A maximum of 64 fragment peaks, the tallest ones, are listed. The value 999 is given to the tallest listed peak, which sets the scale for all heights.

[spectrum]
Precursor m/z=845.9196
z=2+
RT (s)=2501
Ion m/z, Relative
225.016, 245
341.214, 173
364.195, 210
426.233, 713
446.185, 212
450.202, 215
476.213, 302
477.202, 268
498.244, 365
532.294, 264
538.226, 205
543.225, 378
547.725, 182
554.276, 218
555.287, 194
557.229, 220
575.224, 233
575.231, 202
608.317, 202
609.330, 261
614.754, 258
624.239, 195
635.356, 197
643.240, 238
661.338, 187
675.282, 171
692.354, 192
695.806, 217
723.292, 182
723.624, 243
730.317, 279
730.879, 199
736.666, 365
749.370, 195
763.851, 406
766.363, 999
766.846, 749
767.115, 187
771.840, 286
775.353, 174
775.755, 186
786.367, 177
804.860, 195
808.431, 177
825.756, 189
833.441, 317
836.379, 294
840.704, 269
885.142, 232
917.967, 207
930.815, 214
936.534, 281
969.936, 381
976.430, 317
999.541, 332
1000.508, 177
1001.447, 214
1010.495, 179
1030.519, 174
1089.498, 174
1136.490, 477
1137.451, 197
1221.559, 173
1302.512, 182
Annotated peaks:
| m/z | ion |
|---|---|
| 532.294 | y_4 |
| 557.229 | b_5-H2O |
| 575.231 | b_5 |
| 661.338 | y_5 |
| 1030.519 | b_9 |
Top candidate: DSKDETLIQEWQAK
Confidence in the match: highly likely
Monoisotopic mass: 1689.8210 Da
Precursor error: +2.2 ppm
Matched intensity: 6%
Backbone bonds with an ion: 3 of 13
Protein match: Gelsolin-like domain-containing protein (NEF87_003151, A0ABY6HTX3)
Position in protein: 286-299
Protein's organism: Candidatus Lokiarchaeum
Precursor neutral mass: 1689.825 Da
Order not fixed by the main ion series: D1-E5, T6-Q9, W11-K14

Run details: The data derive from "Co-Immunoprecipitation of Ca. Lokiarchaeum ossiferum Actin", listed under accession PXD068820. Organism(s): Candidatus Lokiarchaeum ossiferum. The sample: material: formaldehyde-crosslinked cell lysate; treatment: anti-Lokiactin antibody pull-down; extract: immunoprecipitation, on-bead digest. The proteins had been digested by trypsin. Measurements were performed with timsTOF HT as the instrument.